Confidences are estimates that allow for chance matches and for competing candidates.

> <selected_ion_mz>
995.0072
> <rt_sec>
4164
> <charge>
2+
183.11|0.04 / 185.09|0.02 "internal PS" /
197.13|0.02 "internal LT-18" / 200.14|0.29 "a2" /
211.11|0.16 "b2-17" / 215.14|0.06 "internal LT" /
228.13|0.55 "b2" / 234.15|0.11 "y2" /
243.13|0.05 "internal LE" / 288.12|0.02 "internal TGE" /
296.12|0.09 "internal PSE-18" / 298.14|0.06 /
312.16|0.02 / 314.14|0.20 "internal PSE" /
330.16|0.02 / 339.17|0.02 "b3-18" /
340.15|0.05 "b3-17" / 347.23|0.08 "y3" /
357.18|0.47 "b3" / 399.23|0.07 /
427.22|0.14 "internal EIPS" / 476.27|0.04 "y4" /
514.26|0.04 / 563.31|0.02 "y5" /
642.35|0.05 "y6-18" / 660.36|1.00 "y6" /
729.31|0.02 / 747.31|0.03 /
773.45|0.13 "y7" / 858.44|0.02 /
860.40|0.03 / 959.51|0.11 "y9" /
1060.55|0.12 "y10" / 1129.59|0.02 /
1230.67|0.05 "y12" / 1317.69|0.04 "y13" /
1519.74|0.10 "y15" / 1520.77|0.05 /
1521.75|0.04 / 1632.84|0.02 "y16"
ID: NLEISDSGLTGEIPSEISK
P(correct): 0.99
Chemical formula: C84H141N21O34 | Calculated monoisotopic mass: 1987.9950 Da | Intensity explained: 90% | Bonds covered: 13 of 18 | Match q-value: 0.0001 | Precursor neutral mass: 1988.000 Da

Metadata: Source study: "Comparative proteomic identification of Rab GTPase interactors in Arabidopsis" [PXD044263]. The sample was obtained from Arabidopsis thaliana. Experimental condition: strain: Col-0; material: roots; treatment: naphthyl acetic acid; dose: 5 µM; time: 3 days after treatment (17 days growth); medium: 0.3x Murashige and Skoog, 1% sucrose, liquid; extract: anti-GFP co-immunoprecipitation of crosslinked microsomes. Protease for the digest: trypsin. Mass spectrometer used: Q Exactive.